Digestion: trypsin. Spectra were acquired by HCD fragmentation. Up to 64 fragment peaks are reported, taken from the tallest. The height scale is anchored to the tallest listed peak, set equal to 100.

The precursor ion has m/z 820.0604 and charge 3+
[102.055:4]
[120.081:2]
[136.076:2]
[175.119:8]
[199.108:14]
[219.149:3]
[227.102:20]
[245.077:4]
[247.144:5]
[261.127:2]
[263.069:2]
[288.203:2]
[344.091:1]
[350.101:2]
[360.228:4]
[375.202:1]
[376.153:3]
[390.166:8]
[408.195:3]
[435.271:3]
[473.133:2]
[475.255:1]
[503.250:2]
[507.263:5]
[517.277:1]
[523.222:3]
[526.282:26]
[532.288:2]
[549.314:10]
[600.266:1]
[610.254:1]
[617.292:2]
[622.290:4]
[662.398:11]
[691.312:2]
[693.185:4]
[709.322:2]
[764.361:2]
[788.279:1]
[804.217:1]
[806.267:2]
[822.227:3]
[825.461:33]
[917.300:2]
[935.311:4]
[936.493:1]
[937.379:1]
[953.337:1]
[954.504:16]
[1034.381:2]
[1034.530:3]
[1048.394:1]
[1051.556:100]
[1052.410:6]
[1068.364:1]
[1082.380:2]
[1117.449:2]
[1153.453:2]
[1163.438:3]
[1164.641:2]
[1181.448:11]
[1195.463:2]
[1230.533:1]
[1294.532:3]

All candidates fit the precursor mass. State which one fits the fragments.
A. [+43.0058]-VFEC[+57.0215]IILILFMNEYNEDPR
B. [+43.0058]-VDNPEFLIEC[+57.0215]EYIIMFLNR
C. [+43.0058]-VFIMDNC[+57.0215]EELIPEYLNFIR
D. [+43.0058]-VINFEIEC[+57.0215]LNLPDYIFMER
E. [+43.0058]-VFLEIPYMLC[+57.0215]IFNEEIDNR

Chosen: C ([+43.0058]-VFIMDNC[+57.0215]EELIPEYLNFIR).

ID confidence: 90%
Fragment assignments: 175.119: y1 +R; 288.203: y2 +I; 435.271: y3 +F; 549.314: y4 +N; 662.398: y5 +L; 825.461: y6 +Y; 954.504: y7 +E; 1051.556: y8 +P; 526.282: y8²⁺; 1164.641: y9 +I; 1052.410: b8; 1294.532: b10 +EL; 532.288: y4-NH3; 936.493: y7-H2O; 1034.530: y8-NH3; 517.277: y8-H2O²⁺; 199.108: internal PE-CO; 227.102: internal PE; 375.202: internal LNF; 390.166: internal PEY; 503.250: internal IPEY; 617.292: internal PEYLN; 764.361: internal PEYLNF; 102.055: imm E; 120.081: imm F; 136.076: imm Y